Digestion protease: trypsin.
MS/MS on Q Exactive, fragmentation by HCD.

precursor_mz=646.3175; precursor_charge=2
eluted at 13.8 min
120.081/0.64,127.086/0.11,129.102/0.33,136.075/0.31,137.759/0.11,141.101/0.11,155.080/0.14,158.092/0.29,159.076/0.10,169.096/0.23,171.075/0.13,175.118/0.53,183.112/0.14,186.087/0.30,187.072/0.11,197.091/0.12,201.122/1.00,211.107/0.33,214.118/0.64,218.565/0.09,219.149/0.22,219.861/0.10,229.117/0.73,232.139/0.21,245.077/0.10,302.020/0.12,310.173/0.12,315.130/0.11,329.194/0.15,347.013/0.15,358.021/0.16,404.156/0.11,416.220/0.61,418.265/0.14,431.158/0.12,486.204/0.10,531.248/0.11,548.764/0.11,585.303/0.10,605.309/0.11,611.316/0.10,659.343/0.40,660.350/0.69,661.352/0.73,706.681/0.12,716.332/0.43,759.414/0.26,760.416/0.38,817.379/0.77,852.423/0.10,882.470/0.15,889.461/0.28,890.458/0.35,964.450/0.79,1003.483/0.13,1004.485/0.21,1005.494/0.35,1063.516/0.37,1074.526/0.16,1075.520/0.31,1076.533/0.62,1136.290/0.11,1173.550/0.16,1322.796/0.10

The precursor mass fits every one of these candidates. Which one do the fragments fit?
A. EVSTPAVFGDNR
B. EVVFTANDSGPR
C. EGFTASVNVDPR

Candidate B.

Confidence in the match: confident, 99%
Peak labels:
  175.118 y1
  329.194 y3
  416.220 y4
  531.248 y5
  716.332 y7
  817.379 y8
  964.450 y9
  1063.516 y10
  229.117 b2
  158.092 y1-17
  211.107 b2-18
  310.173 b3-18
  201.122 a2
  120.081 immonium F